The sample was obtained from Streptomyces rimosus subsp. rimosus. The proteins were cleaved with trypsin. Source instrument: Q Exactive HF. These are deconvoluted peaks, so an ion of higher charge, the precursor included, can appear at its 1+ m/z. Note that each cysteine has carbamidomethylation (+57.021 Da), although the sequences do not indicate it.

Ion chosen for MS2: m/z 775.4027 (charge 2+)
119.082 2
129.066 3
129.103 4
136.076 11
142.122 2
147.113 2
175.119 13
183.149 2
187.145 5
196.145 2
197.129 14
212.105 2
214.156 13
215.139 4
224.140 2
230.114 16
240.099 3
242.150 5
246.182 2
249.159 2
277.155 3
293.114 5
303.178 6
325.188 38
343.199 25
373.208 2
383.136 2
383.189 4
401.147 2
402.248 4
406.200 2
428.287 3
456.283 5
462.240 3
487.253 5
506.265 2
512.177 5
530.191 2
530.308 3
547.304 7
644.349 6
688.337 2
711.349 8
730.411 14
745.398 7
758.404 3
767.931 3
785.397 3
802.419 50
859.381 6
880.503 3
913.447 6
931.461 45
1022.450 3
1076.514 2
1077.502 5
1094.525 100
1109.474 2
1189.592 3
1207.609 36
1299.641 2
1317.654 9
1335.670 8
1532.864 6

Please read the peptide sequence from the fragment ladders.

The precursor, m/z 775.4027 with charge state 2+, has neutral mass 1548.791 Da.

Stepping through the y ions from the C-terminus, beginning from water plus a proton (19.018):
y1 175.119: +156.101 = R
y2 303.178: +128.059 = Q
y3 402.248: +99.070 = V
y4 530.308: +128.060 = Q
y5 644.349: +114.041 = N
y6 745.398: +101.049 = T
y7 802.419: +57.021 = G
y8 931.461: +129.042 = E
y9 1094.525: +163.064 = Y
y10 1207.609: +113.084 = L/I
y11 1335.670: +128.061 = Q
End of the y ladder to MH+: 214.13 = a gap that fits L/I + T (order open)

b series, read from the N-terminus, beginning at a proton (1.007):
b2 215.139: +214.132 = a gap that fits L/I + T (order open)
b3 343.199: +128.060 = Q
b4 456.283: +113.084 = L/I

Partial sequence: <gap 214.132>QLYEGTNQVQR. Any L could be I.

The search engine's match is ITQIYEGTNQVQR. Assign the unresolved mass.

IT accounts for the 214.132 gap (calc. 214.132).
Total: 1548.790 Da calculated, 1548.791 Da from the precursor.

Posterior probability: 99%
Explained peaks:
1094.525 y9
802.419 y7
931.461 y8
325.188 b3-H2O
1207.609 y10
343.199 b3
230.114 int. TQ
197.129 b2-H2O
175.119 y1
214.156 int. QI-CO
136.076 imm Y
1317.654 y11-H2O
1335.670 y11
745.398 y6
644.349 y5
913.447 y8-H2O
303.178 y2
1077.502 y9-NH3
456.283 b4
293.114 int. YE
242.150 int. QI
187.145 a2
215.139 b2
402.248 y3
428.287 a4
1189.592 y10-H2O
530.308 y4
277.155 int. IY
785.397 y7-NH3
506.265 int. TQIY
212.105 int. TQ-H2O
249.159 int. IY-CO
1076.514 y9-H2O
406.200 int. IYE